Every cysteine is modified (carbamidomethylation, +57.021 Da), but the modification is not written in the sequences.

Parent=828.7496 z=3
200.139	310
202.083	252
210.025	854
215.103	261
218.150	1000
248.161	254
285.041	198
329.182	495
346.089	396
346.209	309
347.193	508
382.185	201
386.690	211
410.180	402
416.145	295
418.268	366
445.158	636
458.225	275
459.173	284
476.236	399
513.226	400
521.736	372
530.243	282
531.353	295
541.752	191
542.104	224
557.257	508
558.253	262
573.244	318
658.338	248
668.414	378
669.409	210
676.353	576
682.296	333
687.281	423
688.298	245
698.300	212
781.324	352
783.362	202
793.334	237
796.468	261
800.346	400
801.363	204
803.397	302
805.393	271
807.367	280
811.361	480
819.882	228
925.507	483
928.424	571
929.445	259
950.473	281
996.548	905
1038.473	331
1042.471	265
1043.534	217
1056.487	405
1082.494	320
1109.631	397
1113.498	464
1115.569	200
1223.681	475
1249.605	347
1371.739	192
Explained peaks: 248.161: y2; 418.268: y4; 531.353: y5; 668.414: y6; 796.468: y7; 925.507: y8; 996.548: y9; 1109.631: y10; 1371.739: y12; 202.083: b2; 410.180: b4; 573.244: b5; 687.281: b6; 928.424: b8; 1042.471: b9; 521.736: b9++; 1113.498: b10; 557.257: b10++; 688.298: b12++; 513.226: b9-NH3++; 382.185: a4
Top candidate: SNAHYNLQNAFN(+0.98)LAEQHLGLTK
Conf.: uncertain, 60%
Other candidates: SNAHYNLQNAFNLAEQHLGLTK with an M+1 precursor (outside chance, 25%)
Organism: Homo sapiens

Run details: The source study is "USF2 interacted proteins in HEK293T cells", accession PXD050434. The sample originates from Homo sapiens. Sample conditions: strain: HEK293T; material: cells; genotype: overexpression of GFP-USF2; treatment: GFP-Trap pull-down (bait GFP-USF2); extract: GFP-Trap eluate. Digestion was done with trypsin. Recorded with HCD fragmentation (instrument: Orbitrap Exploris 240).